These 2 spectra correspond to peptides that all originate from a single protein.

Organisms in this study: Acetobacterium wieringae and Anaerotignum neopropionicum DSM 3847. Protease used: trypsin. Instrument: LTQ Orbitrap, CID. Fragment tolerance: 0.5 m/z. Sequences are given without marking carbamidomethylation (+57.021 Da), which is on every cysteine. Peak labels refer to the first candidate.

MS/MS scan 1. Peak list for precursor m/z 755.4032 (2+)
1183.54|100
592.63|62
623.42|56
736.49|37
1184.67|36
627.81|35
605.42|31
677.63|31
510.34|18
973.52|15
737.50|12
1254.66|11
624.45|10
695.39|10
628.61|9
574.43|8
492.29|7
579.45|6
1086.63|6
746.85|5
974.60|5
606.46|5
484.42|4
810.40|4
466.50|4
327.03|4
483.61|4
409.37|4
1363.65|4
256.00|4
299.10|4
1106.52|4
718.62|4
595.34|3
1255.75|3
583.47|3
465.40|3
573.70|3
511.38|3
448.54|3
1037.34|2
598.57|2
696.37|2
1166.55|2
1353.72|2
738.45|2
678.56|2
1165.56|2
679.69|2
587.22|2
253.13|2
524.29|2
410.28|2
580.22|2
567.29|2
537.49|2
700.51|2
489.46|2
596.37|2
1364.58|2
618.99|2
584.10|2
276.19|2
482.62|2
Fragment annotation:
276.19,y2 +EK
567.29,y4 +YK
695.39,y5 +Q
810.40,y6 +D
973.52,y7 +Y
1086.63,y8 +I
1183.54,y9 +P
592.63,y9 2+
1254.66,y10 +A
627.81,y10 2+
1353.72,y11 +V
677.63,y11 2+
700.51,b7
1106.52,b10 +DQY
1363.65,b12 +KE
1165.56,y9-H2O
1166.55,y9-NH3
696.37,y5 isotope
974.60,y7 isotope
1184.67,y9 isotope
1255.75,y10 isotope
1364.58,b12 isotope
Candidates, best first:
1. GVVAPIYDQYKEK, near certain

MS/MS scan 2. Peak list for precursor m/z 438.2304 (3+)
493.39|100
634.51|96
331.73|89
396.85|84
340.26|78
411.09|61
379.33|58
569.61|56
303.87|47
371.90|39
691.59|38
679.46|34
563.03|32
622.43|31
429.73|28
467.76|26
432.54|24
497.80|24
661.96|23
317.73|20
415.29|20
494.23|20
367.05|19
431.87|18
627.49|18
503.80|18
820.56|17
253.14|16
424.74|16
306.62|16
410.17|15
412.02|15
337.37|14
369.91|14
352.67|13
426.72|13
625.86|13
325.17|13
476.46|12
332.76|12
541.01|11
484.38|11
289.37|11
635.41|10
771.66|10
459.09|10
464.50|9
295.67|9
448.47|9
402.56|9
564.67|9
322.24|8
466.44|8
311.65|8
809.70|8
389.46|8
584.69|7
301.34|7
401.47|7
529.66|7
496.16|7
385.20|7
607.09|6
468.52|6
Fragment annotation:
322.24,y2 +FR
379.33,y3 +G
493.39,y4 +N
622.43,y5 +E
679.46,y6 +G
340.26,y6 2+
396.85,y7 2+ +I
634.51,b7
317.73,b7 2+
691.59,b8 +G
820.56,b9 +E
411.09,b9 2+
467.76,b10 2+ +N
432.54,precursor-H2O 3+
494.23,y4 isotope
635.41,b7 isotope
Candidates, best first:
1. GAHVVGIGENGFR, near certain

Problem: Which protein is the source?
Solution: 2,3-diketo-L-gulonate-binding periplasmic protein YiaO (yiaO_4, A0A136WDE6, Anaerotignum neopropionicum).

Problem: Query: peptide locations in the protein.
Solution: GAHVVGIGENGFR (157-169), GVVAPIYDQYKEK (323-335).

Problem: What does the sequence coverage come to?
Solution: The peptides cover 26 of the 349 residues, i.e. 7%.